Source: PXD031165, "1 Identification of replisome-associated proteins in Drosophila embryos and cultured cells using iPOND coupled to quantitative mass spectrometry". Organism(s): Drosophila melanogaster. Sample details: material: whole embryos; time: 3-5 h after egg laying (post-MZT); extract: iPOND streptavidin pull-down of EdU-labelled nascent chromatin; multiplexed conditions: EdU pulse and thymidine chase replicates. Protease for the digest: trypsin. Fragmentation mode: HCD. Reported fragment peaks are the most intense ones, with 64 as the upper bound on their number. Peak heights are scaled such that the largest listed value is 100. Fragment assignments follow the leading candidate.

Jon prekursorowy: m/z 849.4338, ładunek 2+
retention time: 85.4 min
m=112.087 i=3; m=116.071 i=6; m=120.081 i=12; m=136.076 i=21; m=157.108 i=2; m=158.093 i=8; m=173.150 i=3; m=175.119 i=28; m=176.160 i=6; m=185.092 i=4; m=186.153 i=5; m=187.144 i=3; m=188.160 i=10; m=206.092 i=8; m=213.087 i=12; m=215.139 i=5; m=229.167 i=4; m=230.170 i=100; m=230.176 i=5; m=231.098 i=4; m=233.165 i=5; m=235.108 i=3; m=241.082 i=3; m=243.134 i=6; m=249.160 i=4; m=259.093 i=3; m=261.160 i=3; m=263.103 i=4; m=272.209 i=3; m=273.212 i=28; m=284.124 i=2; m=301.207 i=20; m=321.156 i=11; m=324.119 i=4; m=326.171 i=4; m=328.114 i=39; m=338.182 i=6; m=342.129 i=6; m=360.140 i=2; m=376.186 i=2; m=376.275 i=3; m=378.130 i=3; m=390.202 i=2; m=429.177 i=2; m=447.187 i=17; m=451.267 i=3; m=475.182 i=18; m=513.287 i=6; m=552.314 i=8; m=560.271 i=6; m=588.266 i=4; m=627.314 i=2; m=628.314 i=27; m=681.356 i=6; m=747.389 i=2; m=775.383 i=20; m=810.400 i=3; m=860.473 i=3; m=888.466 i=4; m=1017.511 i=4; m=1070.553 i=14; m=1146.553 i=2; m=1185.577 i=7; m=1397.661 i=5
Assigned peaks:
Imm-R-NH3 112.09
Imm-F 120.08
Imm-Y 136.08
y1-H2O 157.11
y1-NH3 158.09
y1 175.12
int PD-CO 185.09
int TL-CO 187.14
int PD 213.09
int TL 215.14
cleaved tag 230.17
int ET 231.10
int FI-CO 233.17
int DF-CO 235.11
int EE-H2O 241.08
int IE 243.13
int EE 259.09
int FI 261.16
int DF 263.10
a1 273.21
b1 301.21
y2-NH3 321.16
int PDD 328.11
y2 338.18
int EET-H2O 342.13
int EET 360.14
int DFI 376.19
int DDF 378.13
int FIE 390.20
y3 451.27
int PDDF 475.18
b3 513.29
y4 552.31
int PDDFI 588.27
b4 628.31
y5 681.36
a5 747.39
b5 775.38
y6 810.40
a6 860.47
b6 888.47
b7 1017.51
y8 1070.55
b8 1146.55
y9 1185.58
y11 1397.66
Top hit: (tmt)-APDDFIEETLYR - 99%
Mods: a TMT 6/10/11-plex tag on the N-terminus
Formula: C74[13C]4H117N16[15N]O25
Mass error: +1.1 ppm
Explained intensity: 84%
Backbone bonds with an ion: 10 of 11
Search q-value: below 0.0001
From protein: RNA-binding protein spenito (nito, Q7KMJ6)
Protein positions: 110-121
Organism: Drosophila melanogaster
Neutral mass: 1696.853 Da
Stretches of unproven order: P2-D3